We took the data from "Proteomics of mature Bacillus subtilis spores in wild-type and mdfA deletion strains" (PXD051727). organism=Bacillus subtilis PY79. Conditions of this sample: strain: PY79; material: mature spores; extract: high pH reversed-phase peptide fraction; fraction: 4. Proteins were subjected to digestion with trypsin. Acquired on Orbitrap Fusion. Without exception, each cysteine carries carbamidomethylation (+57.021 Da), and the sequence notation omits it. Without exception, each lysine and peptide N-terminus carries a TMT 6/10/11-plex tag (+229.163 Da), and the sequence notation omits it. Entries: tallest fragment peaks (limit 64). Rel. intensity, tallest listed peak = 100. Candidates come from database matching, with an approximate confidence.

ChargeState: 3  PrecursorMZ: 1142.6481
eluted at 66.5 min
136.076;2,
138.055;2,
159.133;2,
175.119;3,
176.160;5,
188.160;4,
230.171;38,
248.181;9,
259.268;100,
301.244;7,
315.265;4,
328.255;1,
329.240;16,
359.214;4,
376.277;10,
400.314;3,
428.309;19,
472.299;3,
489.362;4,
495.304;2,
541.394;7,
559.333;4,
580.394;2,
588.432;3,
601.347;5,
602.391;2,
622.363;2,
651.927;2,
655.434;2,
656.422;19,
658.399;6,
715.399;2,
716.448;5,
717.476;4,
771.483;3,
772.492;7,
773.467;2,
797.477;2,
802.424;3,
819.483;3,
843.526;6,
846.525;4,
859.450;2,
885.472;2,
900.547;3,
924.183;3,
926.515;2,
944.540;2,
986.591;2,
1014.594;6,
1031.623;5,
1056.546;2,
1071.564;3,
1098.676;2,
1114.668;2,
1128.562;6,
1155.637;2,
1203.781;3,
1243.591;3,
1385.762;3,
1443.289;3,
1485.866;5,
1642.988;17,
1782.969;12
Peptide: VVIN[+0.9840]YYSNKQDPNEVKEEVIK [98%]
Modified residues: deamidation on N4
Formula: C144[13C]16H257N31[15N]4O46
Precursor mass error: -1.2 ppm
Intensity explained: 43%
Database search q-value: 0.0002
From protein: Glucose 1-dehydrogenase (gdh, P12310)
Protein positions: 34-54
Ions assigned: 230.171: intact tag, 428.309: b2+, 656.422: b4+, 1642.988: y10+, 329.240: b1+, 376.277: y1+, 301.244: a1+, 541.394: b3+, 716.448: y8++, 846.525: y5+, 717.476: y4+, 489.362: y2+, 400.314: a2+, 1443.289: y18++, 1385.762: y17++, 1203.781: y6+, 588.432: y3+, 819.483: b5+, 602.391: y6++, 926.515: internal-PNEVKE, 651.927: y7++, 773.467: y9++, 715.399: internal-NKQD, 797.477: internal-PNEVK, 136.076: imm Y